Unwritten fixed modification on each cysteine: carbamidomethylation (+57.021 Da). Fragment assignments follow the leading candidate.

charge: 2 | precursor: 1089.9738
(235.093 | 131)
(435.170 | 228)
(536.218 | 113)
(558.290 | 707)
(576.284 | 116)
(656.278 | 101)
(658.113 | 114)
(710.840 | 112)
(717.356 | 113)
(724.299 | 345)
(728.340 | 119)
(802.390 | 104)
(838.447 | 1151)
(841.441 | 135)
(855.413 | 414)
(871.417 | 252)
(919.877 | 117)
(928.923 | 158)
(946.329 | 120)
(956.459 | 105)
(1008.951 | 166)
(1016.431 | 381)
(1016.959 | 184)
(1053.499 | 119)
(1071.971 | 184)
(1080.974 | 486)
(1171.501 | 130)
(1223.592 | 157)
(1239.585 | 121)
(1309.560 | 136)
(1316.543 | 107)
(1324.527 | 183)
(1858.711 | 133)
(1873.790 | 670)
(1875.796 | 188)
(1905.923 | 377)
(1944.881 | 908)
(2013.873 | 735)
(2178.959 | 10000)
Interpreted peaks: 235.093 is y2 +SE | 435.170 is y4 +EA | 536.218 is y5 +T | 724.299 is y7 +ST | 1324.527 is y13 | 558.290 is b6 | 855.413 is b9 +PEA | 1239.585 is b13 | 728.340 is b15^2 +SE | 1944.881 is b20 | 928.923 is b19-NH3^2 | 2013.873 is b21-H2O | 1080.974 is precursor-H2O^2 | 2178.959 is precursor
Sequences that fit:
1. KAEGTAPEAP[Oxidation]AAESESTTEASE (0.30)
2. KAEGTAP[Oxidation]EAPAAESESTTEASE (0.05)
Positional isomers that this scan does not fully resolve.
Precursor neutral mass: 2177.933 Da

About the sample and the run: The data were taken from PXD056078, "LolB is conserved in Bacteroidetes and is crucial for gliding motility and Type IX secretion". Material from Flavobacterium johnsoniae was analysed. Proteolysis was carried out with trypsin. The mass spectrometer used for acquisition was timsTOF Pro.